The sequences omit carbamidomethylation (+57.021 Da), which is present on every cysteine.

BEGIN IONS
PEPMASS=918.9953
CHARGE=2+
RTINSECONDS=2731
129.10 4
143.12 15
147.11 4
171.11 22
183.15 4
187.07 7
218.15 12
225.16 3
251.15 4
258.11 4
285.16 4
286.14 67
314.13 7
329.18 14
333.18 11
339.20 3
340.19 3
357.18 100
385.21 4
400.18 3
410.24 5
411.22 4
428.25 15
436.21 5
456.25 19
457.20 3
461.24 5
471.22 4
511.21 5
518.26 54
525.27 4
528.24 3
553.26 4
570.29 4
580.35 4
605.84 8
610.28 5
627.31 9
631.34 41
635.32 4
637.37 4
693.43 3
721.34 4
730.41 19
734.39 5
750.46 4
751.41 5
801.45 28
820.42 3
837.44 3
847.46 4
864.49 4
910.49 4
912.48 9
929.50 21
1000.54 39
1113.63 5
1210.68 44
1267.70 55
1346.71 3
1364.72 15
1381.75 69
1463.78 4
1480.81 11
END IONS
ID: AVDAVNGPIAQAVIGQDAK
Match confidence: confident, 99%
PTMs: none | Molecular formula: C79H133N23O27 | Theoretical neutral mass: 1835.9741 Da | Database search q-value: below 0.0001 | Protein: Enolase (eno, Q7N835) | Position in protein: 67-85 | Precursor neutral mass: 1835.976 Da | Order not shown by the fragments: A1-V2
Assignments:
147.11,y1
218.15,y2
333.18,y3
461.24,y4
518.26,y5
631.34,y6
730.41,y7
801.45,y8
929.50,y9
1000.54,y10
1113.63,y11
1210.68,y12
605.84,y12^2
1267.70,y13
1381.75,y14
1480.81,y15
171.11,b2
286.14,b3
357.18,b4
456.25,b5
570.29,b6
627.31,b7
837.44,b9
129.10,y1-H2O
912.48,y9-NH3
1364.72,y14-NH3
1463.78,y15-NH3
553.26,b6-NH3
610.28,b7-NH3
820.42,b9-NH3
143.12,a2
329.18,a4
428.25,a5
910.49,precursor-NH3^2
187.07,int. DA
285.16,int. AVN
339.20,int. GPIA
385.21,int. VDAV
400.18,int. DAVN
410.24,int. PIAQ
580.35,int. PIAQAV

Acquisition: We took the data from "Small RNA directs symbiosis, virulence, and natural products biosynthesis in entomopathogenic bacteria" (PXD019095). In terms of species, the sample is from Photorhabdus laumondii. Cleavage enzyme: trypsin. Instrument = Q Exactive.